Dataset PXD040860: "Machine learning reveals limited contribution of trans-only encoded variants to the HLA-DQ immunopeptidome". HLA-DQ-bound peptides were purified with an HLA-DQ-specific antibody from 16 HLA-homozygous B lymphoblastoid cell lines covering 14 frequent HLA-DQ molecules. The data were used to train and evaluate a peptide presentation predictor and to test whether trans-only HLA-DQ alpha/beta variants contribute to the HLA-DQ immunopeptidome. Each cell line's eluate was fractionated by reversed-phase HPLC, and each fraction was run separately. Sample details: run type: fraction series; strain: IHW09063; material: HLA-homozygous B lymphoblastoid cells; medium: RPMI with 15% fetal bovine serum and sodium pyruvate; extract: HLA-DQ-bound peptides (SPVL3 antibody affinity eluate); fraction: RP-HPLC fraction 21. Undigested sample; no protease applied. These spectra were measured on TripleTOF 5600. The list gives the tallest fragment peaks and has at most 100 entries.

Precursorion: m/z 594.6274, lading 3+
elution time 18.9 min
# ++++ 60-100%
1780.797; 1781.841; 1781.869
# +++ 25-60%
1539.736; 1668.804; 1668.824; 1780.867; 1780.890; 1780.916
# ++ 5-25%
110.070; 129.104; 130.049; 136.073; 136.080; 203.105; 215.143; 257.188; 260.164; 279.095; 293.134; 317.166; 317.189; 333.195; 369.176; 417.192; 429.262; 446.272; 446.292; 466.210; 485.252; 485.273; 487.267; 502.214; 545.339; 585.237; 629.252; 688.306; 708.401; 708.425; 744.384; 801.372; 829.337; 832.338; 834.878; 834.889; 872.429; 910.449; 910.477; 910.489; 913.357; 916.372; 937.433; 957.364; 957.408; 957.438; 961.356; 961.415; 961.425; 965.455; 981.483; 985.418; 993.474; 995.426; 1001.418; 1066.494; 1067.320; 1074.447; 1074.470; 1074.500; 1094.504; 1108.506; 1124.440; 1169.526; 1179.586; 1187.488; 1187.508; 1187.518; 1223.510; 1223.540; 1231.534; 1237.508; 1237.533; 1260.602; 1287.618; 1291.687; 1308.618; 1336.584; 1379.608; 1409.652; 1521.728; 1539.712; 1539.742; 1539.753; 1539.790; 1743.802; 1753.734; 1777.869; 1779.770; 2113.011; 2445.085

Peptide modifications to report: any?
No modifications to list.

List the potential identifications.
1) IESREEGASDYVLWK, 99%

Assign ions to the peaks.
y1-H2O 129.104, immonium Y 136.073, a2 215.143, y2 333.195, y3-NH3 429.262, y3 446.272, y4 545.339, y5 708.401, b7 801.372, y14^2 834.889, b8 872.429, y7 910.477, y8 981.483, b10 1074.470, b11 1237.533, a12 1308.618, b12 1336.584, y13-H2O 1521.728, y13 1539.742, y14 1668.804, precursor 1781.869

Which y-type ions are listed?
y2, y3, y4, y5, y7, y8, y13 and y14.